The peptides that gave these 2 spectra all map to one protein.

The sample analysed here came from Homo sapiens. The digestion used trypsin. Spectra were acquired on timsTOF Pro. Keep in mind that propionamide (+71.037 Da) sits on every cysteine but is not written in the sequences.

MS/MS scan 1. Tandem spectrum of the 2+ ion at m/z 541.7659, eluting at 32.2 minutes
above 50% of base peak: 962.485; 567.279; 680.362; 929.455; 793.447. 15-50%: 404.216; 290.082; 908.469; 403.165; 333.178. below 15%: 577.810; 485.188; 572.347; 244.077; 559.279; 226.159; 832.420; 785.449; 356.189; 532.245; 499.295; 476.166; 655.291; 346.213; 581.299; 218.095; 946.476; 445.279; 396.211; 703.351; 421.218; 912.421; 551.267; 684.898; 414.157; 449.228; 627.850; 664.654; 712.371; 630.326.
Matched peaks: 333.178 y3 +GEK, 404.216 y4 +A, 567.279 y5 +Y, 680.362 y6 +I, 793.447 y7 +I, 908.469 y8 +D, 290.082 b2 +CD, 403.165 b3 +I
Best hit: CDIIYAGEK (prob. 0.99)

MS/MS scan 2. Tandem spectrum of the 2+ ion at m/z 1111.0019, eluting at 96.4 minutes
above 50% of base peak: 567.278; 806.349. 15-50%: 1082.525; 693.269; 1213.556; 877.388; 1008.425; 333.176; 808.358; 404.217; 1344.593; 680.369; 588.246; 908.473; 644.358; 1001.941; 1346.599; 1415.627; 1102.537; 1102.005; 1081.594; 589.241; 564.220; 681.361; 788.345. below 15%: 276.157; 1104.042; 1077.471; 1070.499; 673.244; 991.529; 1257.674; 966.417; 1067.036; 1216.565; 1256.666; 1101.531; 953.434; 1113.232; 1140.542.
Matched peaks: 276.157 y2 +EK, 333.176 y3 +G, 404.217 y4 +A, 567.278 y5 +Y, 680.369 y6 +I, 908.473 y8 +DI, 1082.525 y9 +C, 1213.556 y10 +M, 1344.593 y11 +M, 1415.627 y12 +A, 1001.941 y18++, 564.220 b6, 693.269 b7 +E, 806.349 b8 +L, 877.388 b9 +A, 1008.425 b10 +M, 788.345 b8-H2O, 1102.005 precursor-H2O++
Best hit: AFGGGCELAMMCDIIYAGEK (prob. 0.99)

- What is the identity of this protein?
  Enoyl-CoA hydratase, mitochondrial (ECHS1, P30084).

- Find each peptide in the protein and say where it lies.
  AFGGGCELAMMCDIIYAGEK (138-157), CDIIYAGEK (149-157).

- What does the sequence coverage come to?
  7% (20 of 290 residues).